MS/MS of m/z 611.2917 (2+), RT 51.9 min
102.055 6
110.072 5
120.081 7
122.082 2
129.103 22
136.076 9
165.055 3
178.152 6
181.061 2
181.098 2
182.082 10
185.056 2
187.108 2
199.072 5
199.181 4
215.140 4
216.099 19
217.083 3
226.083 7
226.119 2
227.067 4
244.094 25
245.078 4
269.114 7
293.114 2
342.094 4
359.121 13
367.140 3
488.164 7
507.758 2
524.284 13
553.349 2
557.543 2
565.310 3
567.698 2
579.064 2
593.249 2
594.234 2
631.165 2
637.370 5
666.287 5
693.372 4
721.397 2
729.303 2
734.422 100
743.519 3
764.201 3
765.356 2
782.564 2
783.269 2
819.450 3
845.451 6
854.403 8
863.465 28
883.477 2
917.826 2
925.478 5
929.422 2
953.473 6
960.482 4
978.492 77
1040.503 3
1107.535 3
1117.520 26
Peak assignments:
734.422  y(6)
978.492  y(8)
863.465  y(7)
244.094  b(2)
216.099  a(2)
359.121  b(3)
524.284  y(4)
182.082  y(1)
136.076  immonium Y
854.403  b(7)
226.083  b(2)-H2O
269.114  y(2)
488.164  b(4)
953.473  b(8)
845.451  y(7)-H2O
102.055  immonium E
637.370  y(5)
925.478  a(8)
342.094  b(3)-NH3
227.067  b(2)-NH3
960.482  y(8)-H2O
245.078  internal-ED
1040.503  b(9)
1107.535  y(9)
217.083  internal-ED-CO
187.108  internal-VS
553.349  internal-PIRVS
Likeliest peptide: NEDEPIRVSY
Probability correct: 0.99
PTMs: none; Molecular formula: C52H80N14O20; Calculated mass: 1220.5673 Da; Intensity explained: 72%; Bonds covered: 9 of 9; Measured neutral mass: 1220.569 Da; Residues whose order the peaks leave open: none

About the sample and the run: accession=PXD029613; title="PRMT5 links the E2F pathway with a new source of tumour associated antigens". The sample was sourced from Homo sapiens. The sample: strain: HCT116; material: colon cancer cells. Enzyme: none (no digestion step). These spectra were measured on Orbitrap Fusion Lumos.